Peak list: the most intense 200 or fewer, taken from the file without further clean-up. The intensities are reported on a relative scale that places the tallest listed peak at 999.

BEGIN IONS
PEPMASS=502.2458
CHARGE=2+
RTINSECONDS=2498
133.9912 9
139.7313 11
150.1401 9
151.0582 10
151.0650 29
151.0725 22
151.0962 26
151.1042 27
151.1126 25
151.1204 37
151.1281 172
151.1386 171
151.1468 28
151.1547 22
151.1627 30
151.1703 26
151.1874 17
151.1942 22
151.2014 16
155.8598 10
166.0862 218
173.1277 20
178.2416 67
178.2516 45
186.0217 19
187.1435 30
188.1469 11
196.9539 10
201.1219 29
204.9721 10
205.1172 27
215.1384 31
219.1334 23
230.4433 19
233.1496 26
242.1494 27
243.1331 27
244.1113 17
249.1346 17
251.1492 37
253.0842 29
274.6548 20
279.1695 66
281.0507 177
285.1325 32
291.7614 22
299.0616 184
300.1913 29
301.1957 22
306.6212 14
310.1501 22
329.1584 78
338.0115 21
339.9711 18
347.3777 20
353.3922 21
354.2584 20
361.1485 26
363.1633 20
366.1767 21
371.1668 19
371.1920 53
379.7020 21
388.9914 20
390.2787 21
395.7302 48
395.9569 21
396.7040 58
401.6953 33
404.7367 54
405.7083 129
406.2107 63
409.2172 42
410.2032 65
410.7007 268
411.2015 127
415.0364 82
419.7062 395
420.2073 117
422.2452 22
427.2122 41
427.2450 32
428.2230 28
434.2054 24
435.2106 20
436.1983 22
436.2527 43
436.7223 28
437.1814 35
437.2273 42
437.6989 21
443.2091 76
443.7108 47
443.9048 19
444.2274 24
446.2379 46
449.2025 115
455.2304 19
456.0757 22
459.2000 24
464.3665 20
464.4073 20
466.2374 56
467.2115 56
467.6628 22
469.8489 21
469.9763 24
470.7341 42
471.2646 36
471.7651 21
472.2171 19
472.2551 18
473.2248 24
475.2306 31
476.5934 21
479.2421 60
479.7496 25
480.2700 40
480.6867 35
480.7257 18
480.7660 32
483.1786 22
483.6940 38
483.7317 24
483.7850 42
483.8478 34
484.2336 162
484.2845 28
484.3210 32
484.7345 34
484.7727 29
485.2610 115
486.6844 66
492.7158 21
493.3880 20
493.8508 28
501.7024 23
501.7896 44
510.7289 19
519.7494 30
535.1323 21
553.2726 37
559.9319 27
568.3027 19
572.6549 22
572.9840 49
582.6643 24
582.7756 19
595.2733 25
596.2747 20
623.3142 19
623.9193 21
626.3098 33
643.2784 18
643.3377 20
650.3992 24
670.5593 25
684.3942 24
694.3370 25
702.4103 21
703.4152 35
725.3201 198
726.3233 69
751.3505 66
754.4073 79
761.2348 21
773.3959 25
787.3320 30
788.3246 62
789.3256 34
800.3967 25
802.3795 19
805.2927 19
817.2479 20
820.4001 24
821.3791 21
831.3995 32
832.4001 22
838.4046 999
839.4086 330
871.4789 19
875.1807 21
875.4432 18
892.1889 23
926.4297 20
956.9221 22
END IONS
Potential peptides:
- TAHVGSGDLF (0.99)
Elemental formula: C44H66N12O15 | Monoisotopic mass: 1002.4771 Da | Precursor mass error: -0.0 ppm | Explained intensity: 35% | Cleavages seen: 7 of 9 | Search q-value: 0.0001
Peak identities: y1 = 166.09, y2 = 279.17, y6 = 595.27, y7 = 694.34, y8 = 831.40, b3 = 310.15, b4 = 409.22, b5 = 466.24, b6 = 553.27, b8 = 725.32, b8^2 = 363.16, b9 = 838.40, b9^2 = 419.71, b9-H2O = 820.40, b9-H2O^2 = 410.70, b9-H2O^2 isotope = 411.20, b9^2 isotope = 420.21, b8 isotope = 726.32, y8 isotope = 832.40, b9 isotope = 839.41

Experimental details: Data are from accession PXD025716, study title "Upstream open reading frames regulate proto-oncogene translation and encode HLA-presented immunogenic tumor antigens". Taxon: Homo sapiens. Protease digestion: not performed. Spectra were acquired by CID fragmentation.